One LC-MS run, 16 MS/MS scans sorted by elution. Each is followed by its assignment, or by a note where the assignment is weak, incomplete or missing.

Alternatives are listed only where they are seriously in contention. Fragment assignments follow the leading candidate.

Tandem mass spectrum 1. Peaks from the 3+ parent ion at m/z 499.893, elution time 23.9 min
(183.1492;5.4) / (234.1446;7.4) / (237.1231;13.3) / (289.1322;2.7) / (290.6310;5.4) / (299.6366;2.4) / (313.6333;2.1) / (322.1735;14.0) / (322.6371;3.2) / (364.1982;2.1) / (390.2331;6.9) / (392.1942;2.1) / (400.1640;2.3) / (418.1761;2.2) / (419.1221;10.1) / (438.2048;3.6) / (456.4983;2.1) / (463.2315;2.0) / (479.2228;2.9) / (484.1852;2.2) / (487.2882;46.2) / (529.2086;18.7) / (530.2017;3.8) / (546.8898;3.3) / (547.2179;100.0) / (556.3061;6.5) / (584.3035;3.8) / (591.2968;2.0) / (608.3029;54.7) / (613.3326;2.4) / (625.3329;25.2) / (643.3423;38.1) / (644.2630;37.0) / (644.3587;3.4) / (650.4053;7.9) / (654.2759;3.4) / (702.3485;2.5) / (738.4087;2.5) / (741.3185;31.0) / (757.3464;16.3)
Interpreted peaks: 234.1446 (y2), 390.2331 (y4), 487.2882 (y5), 654.2759 (y6), 741.3185 (y7), 289.1322 (b2), 418.1761 (b3), 547.2179 (b4), 644.2630 (b5), 322.6371 (b5^2+), 757.3464 (b6), 556.3061 (y6-H3PO4), 643.3423 (y7-H3PO4), 322.1735 (y7-H3PO4^2+), 400.1640 (b3-H2O), 529.2086 (b4-H2O), 530.2017 (b4-NH3), 313.6333 (b5-H2O^2+), 419.1221 (int. C[Carbamidomethyl]EE)
Putative IDs:
1. KC[Carbamidomethyl]EEPLSS[Phospho]PGVSK, probability 98%
Residues the ladder does not order: K1-C2, G10-V11, S12-K13

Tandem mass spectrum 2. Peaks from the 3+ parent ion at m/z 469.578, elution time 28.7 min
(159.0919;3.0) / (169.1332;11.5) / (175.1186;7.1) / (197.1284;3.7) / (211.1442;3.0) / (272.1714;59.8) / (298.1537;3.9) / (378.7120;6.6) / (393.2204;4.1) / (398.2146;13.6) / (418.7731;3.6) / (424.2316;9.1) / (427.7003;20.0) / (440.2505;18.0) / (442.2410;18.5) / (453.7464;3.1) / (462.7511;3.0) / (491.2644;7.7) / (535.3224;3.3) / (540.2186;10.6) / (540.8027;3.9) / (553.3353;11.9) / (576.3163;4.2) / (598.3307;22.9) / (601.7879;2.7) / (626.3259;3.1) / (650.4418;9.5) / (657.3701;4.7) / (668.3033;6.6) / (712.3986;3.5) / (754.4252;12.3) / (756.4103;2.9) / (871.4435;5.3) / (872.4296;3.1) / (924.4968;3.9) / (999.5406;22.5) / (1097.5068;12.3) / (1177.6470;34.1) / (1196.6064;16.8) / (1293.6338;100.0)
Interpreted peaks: 175.1186 (y1), 272.1714 (y2), 540.2186 (y4), 668.3033 (y5), 427.7003 (y6^2+), 1097.5068 (y8), 1293.6338 (y10), 211.1442 (b2), 553.3353 (b5), 442.2410 (y4-H3PO4), 756.4103 (y6-H3PO4), 378.7120 (y6-H3PO4^2+), 871.4435 (y7-H3PO4), 999.5406 (y8-H3PO4), 598.3307 (y10-H3PO4^2+), 535.3224 (b5-H2O), 169.1332 (int. PV-CO), 197.1284 (int. PV), 440.2505 (int. PVKD), 626.3259 (int. PVKDW), 754.4252 (int. PVKDWK), 159.0919 (Imm-W)
Putative IDs:
1. LPVKDWKTS[Phospho]PR, probability 95%
Residues the ladder does not order: K4-D5, T8-S9

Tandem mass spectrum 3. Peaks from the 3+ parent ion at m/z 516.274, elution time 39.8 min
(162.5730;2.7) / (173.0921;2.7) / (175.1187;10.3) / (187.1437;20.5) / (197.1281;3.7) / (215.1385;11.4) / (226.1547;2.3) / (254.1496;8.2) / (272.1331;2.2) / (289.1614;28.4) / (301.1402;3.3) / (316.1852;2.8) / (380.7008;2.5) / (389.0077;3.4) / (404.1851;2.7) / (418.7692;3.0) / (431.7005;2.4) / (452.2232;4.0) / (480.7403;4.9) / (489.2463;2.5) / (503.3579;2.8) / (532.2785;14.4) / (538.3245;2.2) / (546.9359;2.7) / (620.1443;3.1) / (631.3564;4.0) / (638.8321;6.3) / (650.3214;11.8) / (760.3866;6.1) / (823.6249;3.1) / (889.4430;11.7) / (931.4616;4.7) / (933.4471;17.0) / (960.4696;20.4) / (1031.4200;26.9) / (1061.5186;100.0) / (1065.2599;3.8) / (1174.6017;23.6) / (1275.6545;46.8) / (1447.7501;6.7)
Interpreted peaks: 175.1187 (y1), 289.1614 (y2), 404.1851 (y3), 532.2785 (y4), 631.3564 (y5), 316.1852 (y5^2+), 760.3866 (y6), 380.7008 (y6^2+), 889.4430 (y7), 960.4696 (y8), 480.7403 (y8^2+), 1061.5186 (y9), 1174.6017 (y10), 1275.6545 (y11), 272.1331 (y2-NH3), 254.1496 (b3-H2O), 173.0921 (int. TA), 187.1437 (int. TI-CO), 197.1281 (int. TI-H2O), 215.1385 (int. TI)
Putative IDs:
1. GTITITAEEVKDNR, probability 99%
Residues the ladder does not order: G1-I3

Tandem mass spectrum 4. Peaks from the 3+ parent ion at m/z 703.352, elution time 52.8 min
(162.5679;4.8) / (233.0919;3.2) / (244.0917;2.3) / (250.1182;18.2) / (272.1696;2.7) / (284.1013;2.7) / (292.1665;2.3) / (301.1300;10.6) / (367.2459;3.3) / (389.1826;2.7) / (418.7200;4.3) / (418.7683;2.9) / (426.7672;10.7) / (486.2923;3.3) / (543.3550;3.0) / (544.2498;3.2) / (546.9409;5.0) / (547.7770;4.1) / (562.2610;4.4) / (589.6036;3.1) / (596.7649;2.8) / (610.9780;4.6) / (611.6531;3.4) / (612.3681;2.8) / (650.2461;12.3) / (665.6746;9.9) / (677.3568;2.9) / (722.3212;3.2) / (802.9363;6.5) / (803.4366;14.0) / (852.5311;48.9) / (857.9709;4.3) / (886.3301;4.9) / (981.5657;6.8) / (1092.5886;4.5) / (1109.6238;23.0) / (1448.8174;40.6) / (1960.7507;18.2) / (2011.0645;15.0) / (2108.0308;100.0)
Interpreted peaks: 486.2923 (y4), 852.5311 (y7), 426.7672 (y7^2+), 981.5657 (y8), 1109.6238 (y9), 1448.8174 (y12), 610.9780 (y15^3+), 886.3301 (b7), 1092.5886 (y9-NH3), 802.9363 (y14-H3PO4^2+), 389.1826 (b3-NH3), 562.2610 (b5-H3PO4), 250.1182 (a2), 2108.0308 (p), 292.1665 (int. YK), 367.2459 (int. PIR)
Putative IDs:
1. NYKSS[Phospho]PEIQEPIRPLEK, probability 70%
2. NYKS[Phospho]SPEIQEPIRPLEK, probability 20%
The site of the modification is ambiguous.

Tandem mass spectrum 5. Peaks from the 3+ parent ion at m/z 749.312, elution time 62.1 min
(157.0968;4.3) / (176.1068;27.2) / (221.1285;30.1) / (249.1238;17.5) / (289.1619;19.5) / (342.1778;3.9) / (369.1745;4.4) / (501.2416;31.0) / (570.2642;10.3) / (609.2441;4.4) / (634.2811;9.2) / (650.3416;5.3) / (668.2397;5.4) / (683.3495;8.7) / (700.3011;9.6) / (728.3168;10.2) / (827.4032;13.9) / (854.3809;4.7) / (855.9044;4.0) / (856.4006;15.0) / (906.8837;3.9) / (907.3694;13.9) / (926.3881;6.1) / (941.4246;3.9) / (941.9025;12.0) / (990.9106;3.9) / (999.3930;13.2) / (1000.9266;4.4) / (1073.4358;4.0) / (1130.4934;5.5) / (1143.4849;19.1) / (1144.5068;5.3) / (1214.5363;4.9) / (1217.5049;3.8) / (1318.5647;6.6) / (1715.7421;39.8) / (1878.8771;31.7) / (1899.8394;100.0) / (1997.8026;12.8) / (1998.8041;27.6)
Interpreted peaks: 289.1619 (y2), 501.2416 (y4), 668.2397 (y5), 907.3694 (y16^2+), 1997.8026 (y18), 249.1238 (b2), 570.2642 (y5-H3PO4), 683.3495 (y6-H3PO4), 342.1778 (y6-H3PO4^2+), 827.4032 (y8-H3PO4), 1318.5647 (y13-H3PO4), 728.3168 (y14-H3PO4^2+), 1715.7421 (y16-H3PO4), 1899.8394 (y18-H3PO4), 221.1285 (a2), 1998.8041 (y18 isotope)
Putative IDs:
1. FTPSPYHGMSSEGSLS[Phospho]PDNR, probability 99%
Residues the ladder does not order: F1-T2, P3-S4, P5-L15, P17-D18, N19-R20

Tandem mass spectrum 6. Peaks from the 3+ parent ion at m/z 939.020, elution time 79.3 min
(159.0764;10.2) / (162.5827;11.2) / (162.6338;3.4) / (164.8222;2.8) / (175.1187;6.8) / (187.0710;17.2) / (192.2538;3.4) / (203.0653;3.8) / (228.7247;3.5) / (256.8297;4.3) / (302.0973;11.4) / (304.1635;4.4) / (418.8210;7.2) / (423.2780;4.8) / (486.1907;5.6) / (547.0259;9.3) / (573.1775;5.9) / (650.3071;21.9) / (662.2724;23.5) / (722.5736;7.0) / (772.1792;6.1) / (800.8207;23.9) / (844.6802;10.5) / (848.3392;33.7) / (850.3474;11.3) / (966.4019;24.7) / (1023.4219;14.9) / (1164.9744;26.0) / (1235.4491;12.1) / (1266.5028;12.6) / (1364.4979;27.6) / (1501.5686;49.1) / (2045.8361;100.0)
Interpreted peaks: 175.1187 (y1), 304.1635 (y2), 662.2724 (y6), 848.3392 (y8), 1235.4491 (y11), 1364.4979 (y12), 1501.5686 (y13), 800.8207 (y14^2+), 850.3474 (y15^2+), 966.4019 (y17^2+), 2045.8361 (y18), 1023.4219 (y18^2+), 187.0710 (b2), 302.0973 (b3), 1164.9744 (y21-H3PO4^2+), 573.1775 (b6-H3PO4), 159.0764 (a2), 203.0653 (int. DS)
Putative IDs:
1. DADSDS[Phospho]VNTMVVHEEEEGEGGDEER, probability 75%
2. DADS[Phospho]DSVNTMVVHEEEEGEGGDEER, probability 20%
The site of the modification is ambiguous.

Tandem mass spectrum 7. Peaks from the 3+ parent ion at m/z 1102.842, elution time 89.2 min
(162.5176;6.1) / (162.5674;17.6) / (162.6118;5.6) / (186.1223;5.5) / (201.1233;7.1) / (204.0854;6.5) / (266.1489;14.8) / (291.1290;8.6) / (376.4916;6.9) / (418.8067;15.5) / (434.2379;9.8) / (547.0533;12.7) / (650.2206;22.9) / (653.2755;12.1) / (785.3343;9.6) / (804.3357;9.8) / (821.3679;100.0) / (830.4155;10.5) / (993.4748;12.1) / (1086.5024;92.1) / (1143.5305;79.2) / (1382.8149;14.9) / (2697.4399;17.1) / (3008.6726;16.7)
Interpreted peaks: 291.1290 (y3), 653.2755 (y7), 821.3679 (y9), 1086.5024 (y12), 1143.5305 (y13), 201.1233 (b2), 804.3357 (y9-NH3), 266.1489 (int. PPA), 434.2379 (int. PPAPA)
Putative IDs:
1. TVSS[Phospho]PTHVGISSSSLSANSAAAAGPPAPASSSTTGN, probability 15%
2. TVSSPTHVGISSSSLSANS[Phospho]AAAAGPPAPASSSTTGN, probability 5%
3. TVSSPTHVGISSSSLS[Phospho]ANSAAAAGPPAPASSSTTGN, probability 5%
4. TVSSPTHVGISSSS[Phospho]LSANSAAAAGPPAPASSSTTGN, probability 5%
The site of the modification is ambiguous.

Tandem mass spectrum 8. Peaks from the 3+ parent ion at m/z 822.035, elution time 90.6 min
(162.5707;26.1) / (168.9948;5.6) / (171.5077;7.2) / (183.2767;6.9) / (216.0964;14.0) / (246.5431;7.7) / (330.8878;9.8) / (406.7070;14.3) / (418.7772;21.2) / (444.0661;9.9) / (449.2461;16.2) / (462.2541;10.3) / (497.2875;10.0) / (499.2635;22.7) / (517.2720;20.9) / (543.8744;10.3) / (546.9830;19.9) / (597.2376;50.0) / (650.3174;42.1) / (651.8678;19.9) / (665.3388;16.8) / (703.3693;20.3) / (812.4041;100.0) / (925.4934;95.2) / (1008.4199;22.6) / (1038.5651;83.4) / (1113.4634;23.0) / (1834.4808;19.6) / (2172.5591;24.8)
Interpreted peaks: 597.2376 (y5), 665.3388 (b7), 812.4041 (b8), 406.7070 (b8^2+), 925.4934 (b9), 1038.5651 (b10), 499.2635 (y5-H3PO4), 1113.4634 (y11-H3PO4), 462.2541 (b5-H2O), 216.0964 (int. NT)
Putative IDs:
1. VAAHTANFLLNTSS[Phospho]GTTTPASS[Phospho]R, probability 10%
2. VAAHTANFLLNTSS[Phospho]GTTTPAS[Phospho]SR, probability 10%
3. VAAHTANFLLNTSSGTTT[Phospho]PASS[Phospho]R, probability 10%
4. VAAHTANFLLNTSSGTTT[Phospho]PAS[Phospho]SR, probability 10%
The site of the modification is ambiguous.

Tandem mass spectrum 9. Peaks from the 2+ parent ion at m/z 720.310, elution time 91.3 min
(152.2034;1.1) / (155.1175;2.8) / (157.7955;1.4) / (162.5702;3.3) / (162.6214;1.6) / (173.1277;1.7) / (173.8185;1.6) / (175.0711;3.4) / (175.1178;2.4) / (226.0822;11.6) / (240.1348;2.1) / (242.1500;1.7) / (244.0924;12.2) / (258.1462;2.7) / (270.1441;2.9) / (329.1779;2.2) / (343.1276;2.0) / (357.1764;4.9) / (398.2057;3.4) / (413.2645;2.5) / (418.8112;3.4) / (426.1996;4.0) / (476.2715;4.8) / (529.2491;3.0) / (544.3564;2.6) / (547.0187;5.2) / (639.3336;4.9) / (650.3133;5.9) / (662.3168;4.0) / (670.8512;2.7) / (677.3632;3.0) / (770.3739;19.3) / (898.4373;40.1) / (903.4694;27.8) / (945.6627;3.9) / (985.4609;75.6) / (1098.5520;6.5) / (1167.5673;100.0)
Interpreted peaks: 476.2715 (y4), 639.3336 (y5), 770.3739 (y6), 898.4373 (y8), 985.4609 (y9), 1098.5520 (y10), 175.0711 (b2), 258.1462 (y2-H2O), 1167.5673 (y11-H3PO4), 244.0924 (b3-H3PO4), 357.1764 (b4-H3PO4)
Putative IDs:
1. SSS[Phospho]ISGAMYSLEK, probability 85%
2. S[Phospho]SSISGAMYSLEK, probability 5%
The site of the modification is ambiguous.
Residues the ladder does not order: G6-A7, S10-K13

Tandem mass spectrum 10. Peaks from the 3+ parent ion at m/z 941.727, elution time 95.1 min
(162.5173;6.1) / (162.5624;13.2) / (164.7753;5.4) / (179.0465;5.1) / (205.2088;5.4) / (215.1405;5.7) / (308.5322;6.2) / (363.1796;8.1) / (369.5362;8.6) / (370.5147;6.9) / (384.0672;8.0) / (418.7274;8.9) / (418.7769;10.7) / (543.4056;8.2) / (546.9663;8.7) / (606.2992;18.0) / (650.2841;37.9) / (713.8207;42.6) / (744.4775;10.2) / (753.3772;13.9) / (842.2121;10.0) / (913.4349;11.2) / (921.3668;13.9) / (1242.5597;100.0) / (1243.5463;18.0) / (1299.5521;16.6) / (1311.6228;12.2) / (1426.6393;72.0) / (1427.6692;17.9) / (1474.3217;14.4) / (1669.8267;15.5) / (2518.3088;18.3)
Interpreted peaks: 363.1796 (y3), 606.2992 (y6), 753.3772 (y7), 1242.5597 (y11), 1426.6393 (y13), 713.8207 (y13^2+), 913.4349 (b9-H3PO4), 1299.5521 (b12-H3PO4), 650.2841 (b12-H3PO4^2+)
Putative IDs:
1. ASSKNDLQS[Phospho]PC[Carbamidomethyl]EPSPDYNFSGVMGR, probability 55%
2. AS[Phospho]SKNDLQSPC[Carbamidomethyl]EPSPDYNFSGVMGR, probability 15%
3. ASS[Phospho]KNDLQSPC[Carbamidomethyl]EPSPDYNFSGVMGR, probability 15%
The site of the modification is ambiguous.

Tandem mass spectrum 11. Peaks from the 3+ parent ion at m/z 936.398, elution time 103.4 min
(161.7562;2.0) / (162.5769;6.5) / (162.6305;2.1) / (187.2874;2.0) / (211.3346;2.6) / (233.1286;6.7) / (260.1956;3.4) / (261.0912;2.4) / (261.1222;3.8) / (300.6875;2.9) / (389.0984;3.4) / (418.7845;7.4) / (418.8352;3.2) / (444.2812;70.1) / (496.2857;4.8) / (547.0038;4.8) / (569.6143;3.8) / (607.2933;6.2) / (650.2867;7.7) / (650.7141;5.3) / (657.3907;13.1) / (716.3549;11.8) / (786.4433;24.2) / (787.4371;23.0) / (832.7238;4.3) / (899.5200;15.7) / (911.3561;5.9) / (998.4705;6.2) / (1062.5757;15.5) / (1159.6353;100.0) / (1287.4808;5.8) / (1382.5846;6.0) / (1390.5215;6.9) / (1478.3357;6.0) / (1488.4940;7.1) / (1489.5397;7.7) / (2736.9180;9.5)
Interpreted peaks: 260.1956 (y2), 444.2812 (y4), 657.3907 (y6), 786.4433 (y7), 899.5200 (y8), 1062.5757 (y9), 1159.6353 (y10), 911.3561 (b8), 1488.4940 (b13), 496.2857 (b5-H3PO4), 1390.5215 (b13-H3PO4), 233.1286 (int. PY-CO), 261.0912 (int. ME), 261.1222 (int. PY)
Putative IDs:
1. KQGS[Phospho]IDSDMEDSDC[Carbamidomethyl]PYIENVPSIK, probability 40%
2. KQGSIDSDMEDS[Phospho]DC[Carbamidomethyl]PYIENVPSIK, probability 35%
3. KQGSIDS[Phospho]DMEDSDC[Carbamidomethyl]PYIENVPSIK, probability 15%
The site of the modification is ambiguous.

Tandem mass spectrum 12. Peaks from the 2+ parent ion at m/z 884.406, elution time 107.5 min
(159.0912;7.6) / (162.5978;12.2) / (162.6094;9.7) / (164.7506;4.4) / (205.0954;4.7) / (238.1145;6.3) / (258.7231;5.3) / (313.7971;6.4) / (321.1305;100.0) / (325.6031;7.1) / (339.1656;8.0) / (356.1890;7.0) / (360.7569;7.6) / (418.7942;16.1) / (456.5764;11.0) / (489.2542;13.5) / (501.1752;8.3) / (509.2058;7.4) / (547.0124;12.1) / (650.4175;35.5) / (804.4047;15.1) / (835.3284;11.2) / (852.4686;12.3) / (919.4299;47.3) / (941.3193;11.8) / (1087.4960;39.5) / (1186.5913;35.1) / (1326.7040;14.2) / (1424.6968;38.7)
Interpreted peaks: 489.2542 (y3), 804.4047 (y6), 919.4299 (y7), 356.1890 (b3), 1087.4960 (y9-H3PO4), 1186.5913 (y10-H3PO4), 339.1656 (b3-NH3), 159.0912 (Imm-W)
Putative IDs:
1. LNQQVS[Phospho]VDSIDQWR, probability 90%
Residues the ladder does not order: L1-Q3, Q4-V7, S9-D11, Q12-R14

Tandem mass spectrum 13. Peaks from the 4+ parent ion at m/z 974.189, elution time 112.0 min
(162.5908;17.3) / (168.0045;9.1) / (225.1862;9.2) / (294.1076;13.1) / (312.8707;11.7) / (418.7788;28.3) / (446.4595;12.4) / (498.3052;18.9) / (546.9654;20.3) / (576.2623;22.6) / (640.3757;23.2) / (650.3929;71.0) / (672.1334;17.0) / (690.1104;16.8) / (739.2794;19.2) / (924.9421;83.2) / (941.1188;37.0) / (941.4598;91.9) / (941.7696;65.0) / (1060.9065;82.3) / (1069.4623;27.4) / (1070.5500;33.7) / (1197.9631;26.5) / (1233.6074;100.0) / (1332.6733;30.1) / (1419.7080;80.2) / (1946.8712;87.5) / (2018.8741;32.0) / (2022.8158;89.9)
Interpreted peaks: 498.3052 (y4), 640.3757 (y6), 1070.5500 (y10), 1233.6074 (y11), 1332.6733 (y12), 1419.7080 (y13), 1060.9065 (b18^2+), 576.2623 (b10-H3PO4^2+), 2022.8158 (b18-H3PO4)
Putative IDs:
1. IPPKHS[Phospho]C[Carbamidomethyl]PAT[Phospho]PEDTEDGQLQISVYEDSVAAHLTK, probability 50%
2. IPPKHSC[Carbamidomethyl]PAT[Phospho]PEDT[Phospho]EDGQLQISVYEDSVAAHLTK, probability 5%
The site of the modification is ambiguous.

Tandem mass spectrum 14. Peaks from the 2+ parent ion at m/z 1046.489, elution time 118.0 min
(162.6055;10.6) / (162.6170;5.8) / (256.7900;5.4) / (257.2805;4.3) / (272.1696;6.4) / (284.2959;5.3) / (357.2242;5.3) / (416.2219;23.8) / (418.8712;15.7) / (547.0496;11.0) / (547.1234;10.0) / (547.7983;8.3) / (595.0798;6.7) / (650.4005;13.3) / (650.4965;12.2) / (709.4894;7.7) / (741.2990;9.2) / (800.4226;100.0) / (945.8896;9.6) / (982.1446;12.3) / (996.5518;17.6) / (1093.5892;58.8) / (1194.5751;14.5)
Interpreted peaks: 272.1696 (y2), 416.2219 (y4), 800.4226 (y8), 996.5518 (y10), 1093.5892 (y11), 1194.5751 (b13-H3PO4)
Putative IDs:
1. AMSGSLGDIS[Phospho]PPVPSSIGSPR, probability 70%
2. AMSGS[Phospho]LGDISPPVPSSIGSPR, probability 10%
3. AMS[Phospho]GSLGDISPPVPSSIGSPR, probability 5%
The site of the modification is ambiguous.

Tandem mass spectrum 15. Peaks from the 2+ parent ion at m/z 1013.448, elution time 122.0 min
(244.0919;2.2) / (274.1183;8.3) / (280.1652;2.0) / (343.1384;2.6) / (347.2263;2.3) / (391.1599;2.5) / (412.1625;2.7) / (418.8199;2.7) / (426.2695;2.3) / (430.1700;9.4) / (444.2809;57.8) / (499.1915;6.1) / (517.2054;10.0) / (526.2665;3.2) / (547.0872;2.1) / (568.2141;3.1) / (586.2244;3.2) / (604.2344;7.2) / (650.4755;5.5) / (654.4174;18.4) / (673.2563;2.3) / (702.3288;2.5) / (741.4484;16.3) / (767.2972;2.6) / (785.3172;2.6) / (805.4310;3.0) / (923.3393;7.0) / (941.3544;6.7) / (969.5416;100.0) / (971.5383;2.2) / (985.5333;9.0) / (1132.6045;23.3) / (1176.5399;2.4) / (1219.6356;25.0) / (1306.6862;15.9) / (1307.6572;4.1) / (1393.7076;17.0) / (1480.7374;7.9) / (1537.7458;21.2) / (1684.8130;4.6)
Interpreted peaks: 347.2263 (y3), 444.2809 (y4), 654.4174 (y6), 741.4484 (y7), 969.5416 (y9), 1132.6045 (y10), 1219.6356 (y11), 1306.6862 (y12), 1393.7076 (y13), 1480.7374 (y14), 1537.7458 (y15), 1684.8130 (y16), 426.2695 (y4-H2O), 244.0919 (b3-H3PO4), 391.1599 (b4-H3PO4), 526.2665 (int. PMSPI)
Putative IDs:
1. SS[Phospho]SFGSSSSYPMSPIPSIK, probability 40%
2. S[Phospho]SSFGSSSSYPMSPIPSIK, probability 35%
3. SSS[Phospho]FGSSSSYPMSPIPSIK, probability 25%
The site of the modification is ambiguous.

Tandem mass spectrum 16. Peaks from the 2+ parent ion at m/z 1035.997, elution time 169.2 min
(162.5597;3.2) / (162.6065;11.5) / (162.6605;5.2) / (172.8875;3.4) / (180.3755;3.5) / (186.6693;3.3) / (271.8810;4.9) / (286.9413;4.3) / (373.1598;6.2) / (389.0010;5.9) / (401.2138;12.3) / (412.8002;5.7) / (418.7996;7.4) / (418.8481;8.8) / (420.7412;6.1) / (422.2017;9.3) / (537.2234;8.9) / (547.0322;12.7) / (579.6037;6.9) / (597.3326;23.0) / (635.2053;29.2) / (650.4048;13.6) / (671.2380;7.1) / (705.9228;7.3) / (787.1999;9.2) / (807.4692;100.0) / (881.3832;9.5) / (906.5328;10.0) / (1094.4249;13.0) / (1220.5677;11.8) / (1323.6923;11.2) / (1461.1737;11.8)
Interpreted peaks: 401.2138 (y3), 597.3326 (y5), 807.4692 (y7), 906.5328 (y8), 1323.6923 (y12), 635.2053 (b5), 1094.4249 (b9), 422.2017 (b4-H3PO4), 537.2234 (b5-H3PO4)
Putative IDs:
1. [Gln->pyro-Glu]-QNT[Phospho]IDLSQMAVPIPVPER, probability 90%
Residues the ladder does not order: Q1-D5, S7-M9, P12-I13, P14-V15, P16-R18

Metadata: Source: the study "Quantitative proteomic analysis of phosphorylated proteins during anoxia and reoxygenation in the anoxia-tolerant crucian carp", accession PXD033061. Sampled organism(s): Carassius carassius. Conditions of this sample: material: brain; extract: phosphopeptides (TiO2 enrichment). Proteolysis: trypsin. The data come from Q Exactive.